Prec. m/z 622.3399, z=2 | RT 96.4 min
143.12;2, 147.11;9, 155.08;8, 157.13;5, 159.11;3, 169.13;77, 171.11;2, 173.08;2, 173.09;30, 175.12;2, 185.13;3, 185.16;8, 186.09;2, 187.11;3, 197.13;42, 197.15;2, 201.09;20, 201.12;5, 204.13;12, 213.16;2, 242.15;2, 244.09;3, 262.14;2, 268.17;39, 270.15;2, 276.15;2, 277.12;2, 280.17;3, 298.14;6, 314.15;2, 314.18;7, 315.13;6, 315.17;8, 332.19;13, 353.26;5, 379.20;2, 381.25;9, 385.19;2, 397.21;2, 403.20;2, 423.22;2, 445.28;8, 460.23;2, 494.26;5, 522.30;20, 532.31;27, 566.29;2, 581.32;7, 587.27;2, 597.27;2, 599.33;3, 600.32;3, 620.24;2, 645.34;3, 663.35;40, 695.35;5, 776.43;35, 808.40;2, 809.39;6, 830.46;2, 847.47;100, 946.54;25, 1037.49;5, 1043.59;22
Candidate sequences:
  AEPVALMSLQGK [firm]
Mods: none
Theoretical neutral mass: 1242.6642 Da
Explained intensity: 85%
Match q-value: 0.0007
Protein's organism: Bdellovibrio bacteriovorus
Precursor neutral mass: 1242.665 Da
Residues the ladder does not order: A1-E2
Ions assigned:
int VA-CO 143.12
y1 147.11
int AL-CO 157.13
int PV-CO 169.13
int VA 171.11
a2 173.09
int AL 185.13
int QG 186.09
y2-NH3 187.11
int PV 197.13
b2 201.09
int SL 201.12
y2 204.13
int LQ 242.15
int PVA 268.17
a3 270.15
b3 298.14
y3-H2O 314.18
y3-NH3 315.17
y3 332.19
b4-H2O 379.20
int PVAL 381.25
b4 397.21
int ALMS 403.20
y4 445.28
int MSLQ 460.23
y10++ 522.30
y5 532.31
y6-H2O 645.34
y6 663.35
y7 776.43
y8 847.47
y9 946.54
y10 1043.59

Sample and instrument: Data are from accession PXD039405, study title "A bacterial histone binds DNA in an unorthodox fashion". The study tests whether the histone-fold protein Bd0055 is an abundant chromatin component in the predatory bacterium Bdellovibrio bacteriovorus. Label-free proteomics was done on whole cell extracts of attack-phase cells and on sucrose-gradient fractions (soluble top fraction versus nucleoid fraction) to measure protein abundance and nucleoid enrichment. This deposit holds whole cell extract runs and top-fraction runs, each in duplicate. Conditions of this sample: organism: Bdellovibrio bacteriovorus; material: cells; extract: whole cell extract; method: Q Exactive, HCD, 120 min gradient. Digestion: trypsin. MS/MS fragmentation: HCD.